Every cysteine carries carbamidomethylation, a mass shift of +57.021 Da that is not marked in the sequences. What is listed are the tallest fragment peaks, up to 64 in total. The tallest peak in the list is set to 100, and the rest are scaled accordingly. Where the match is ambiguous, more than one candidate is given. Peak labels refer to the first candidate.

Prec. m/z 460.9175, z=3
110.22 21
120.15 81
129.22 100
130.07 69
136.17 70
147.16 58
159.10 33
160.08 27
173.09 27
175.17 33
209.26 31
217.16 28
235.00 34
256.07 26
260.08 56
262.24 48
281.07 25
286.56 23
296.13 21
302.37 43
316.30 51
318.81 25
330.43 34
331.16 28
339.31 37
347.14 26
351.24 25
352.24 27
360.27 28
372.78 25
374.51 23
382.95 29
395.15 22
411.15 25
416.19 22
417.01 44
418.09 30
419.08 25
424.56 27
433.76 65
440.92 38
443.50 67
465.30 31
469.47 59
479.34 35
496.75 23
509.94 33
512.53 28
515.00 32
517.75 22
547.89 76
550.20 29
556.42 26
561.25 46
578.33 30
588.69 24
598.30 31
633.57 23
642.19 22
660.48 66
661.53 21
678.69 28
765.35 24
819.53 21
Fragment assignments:
y1 +K 147.16
y2 +L 260.08
y3 +A 331.16
y8++ 443.50
y9++ +A 479.34
y10++ +H 547.89
b7++ 352.24
b8++ +Y 433.76
b9++ +A 469.47
b11++ +LA 561.25
imm. H 110.22
imm. Y 136.17
Potential peptides:
  (carb)-GSVHAHAYALALK | moderate
Precursor neutral mass: 1379.731 Da

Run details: The origin of the sample is Methylorubrum extorquens PA1. The study examines how rare-earth elements such as La3+ regulate methanol dehydrogenases and other proteins in the phyllosphere bacterium Methylobacterium extorquens PA1. Proteomes of bacteria recovered from Arabidopsis thaliana leaves (in planta) were compared with those of bacteria grown on plates, and La3+-regulated proteins were identified in defined media. Sample conditions: strain: PA1; material: bacterial cells; setting: in planta (Arabidopsis thaliana phyllosphere). Proteolysis was carried out with trypsin. Data were collected with HCD fragmentation on Orbitrap Fusion. Fragment tolerance: 0.5 m/z.